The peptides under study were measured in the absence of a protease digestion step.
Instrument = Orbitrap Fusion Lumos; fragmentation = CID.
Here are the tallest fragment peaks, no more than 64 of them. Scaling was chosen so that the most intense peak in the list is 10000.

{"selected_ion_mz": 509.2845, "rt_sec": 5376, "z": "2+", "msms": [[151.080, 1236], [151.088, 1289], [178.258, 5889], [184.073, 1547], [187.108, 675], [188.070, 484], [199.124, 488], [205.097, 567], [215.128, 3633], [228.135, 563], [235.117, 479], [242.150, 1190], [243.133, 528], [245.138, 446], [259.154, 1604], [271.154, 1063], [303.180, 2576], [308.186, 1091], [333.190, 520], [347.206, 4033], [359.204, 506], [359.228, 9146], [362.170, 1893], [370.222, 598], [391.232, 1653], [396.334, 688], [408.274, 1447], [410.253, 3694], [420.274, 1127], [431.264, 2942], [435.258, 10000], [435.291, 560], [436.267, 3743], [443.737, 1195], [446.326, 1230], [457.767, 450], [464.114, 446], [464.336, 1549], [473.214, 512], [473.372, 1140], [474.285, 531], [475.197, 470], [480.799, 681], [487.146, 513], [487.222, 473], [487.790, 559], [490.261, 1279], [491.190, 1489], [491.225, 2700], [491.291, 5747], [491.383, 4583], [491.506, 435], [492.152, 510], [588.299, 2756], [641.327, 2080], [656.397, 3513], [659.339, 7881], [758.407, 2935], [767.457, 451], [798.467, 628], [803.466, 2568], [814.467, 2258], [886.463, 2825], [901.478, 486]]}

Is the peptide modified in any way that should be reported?
No, none to report.

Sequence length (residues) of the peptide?
Length: 9 residues.

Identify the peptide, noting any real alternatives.
DVFPTVVQL - 99%

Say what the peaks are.
359.228 (y3), 659.339 (b6), 656.397 (y6), 758.407 (b7), 886.463 (b8), 803.466 (y7), 641.327 (b6-H2O), 362.170 (b3), 242.150 (y2-H2O), 187.108 (a2), 243.133 (y2-NH3)

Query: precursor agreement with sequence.
Against the calculated m/z of 509.2844, the error is +0.2 ppm.

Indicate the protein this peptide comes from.
Arylsulfatase D (ARSD, P51689), residues 416 to 424.

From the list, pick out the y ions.
y3, y6 and y7.

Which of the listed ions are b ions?
b3, b6, b7 and b8.